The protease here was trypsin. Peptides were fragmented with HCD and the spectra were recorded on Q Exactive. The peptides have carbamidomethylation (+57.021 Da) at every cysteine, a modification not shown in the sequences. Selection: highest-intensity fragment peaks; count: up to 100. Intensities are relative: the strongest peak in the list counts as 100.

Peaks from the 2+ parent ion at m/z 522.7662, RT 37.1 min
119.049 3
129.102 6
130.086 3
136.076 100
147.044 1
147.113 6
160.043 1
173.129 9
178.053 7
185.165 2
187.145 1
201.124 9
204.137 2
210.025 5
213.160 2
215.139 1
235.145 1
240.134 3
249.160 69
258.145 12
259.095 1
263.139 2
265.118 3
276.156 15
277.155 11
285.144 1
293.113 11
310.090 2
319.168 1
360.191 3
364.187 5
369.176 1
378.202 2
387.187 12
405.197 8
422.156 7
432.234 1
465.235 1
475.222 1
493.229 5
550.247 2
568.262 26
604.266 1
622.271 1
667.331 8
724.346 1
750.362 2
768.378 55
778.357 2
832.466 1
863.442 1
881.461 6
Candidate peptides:
1. YITVYEEK 0.99
Order taken from the database: none
Identified fragments:
m/z 129.102: y1-H2O
m/z 130.086: y1-NH3
m/z 136.076: imm. Y
m/z 147.113: y1
m/z 173.129: TV-CO internal
m/z 187.145: IT-CO internal
m/z 201.124: TV internal
m/z 215.139: IT internal
m/z 235.145: VY-CO internal
m/z 249.160: a2
m/z 258.145: y2-H2O
m/z 259.095: EE internal
m/z 263.139: VY internal
m/z 265.118: YE-CO internal
m/z 276.156: y2
m/z 277.155: b2
m/z 293.113: YE internal
m/z 360.191: b3-H2O
m/z 364.187: TVY internal
m/z 378.202: b3
m/z 387.187: y3-H2O
m/z 405.197: y3
m/z 422.156: YEE internal
m/z 432.234: y7-H2O++
m/z 493.229: TVYE internal
m/z 550.247: y4-H2O
m/z 568.262: y4
m/z 667.331: y5
m/z 750.362: y6-H2O
m/z 768.378: y6
m/z 881.461: y7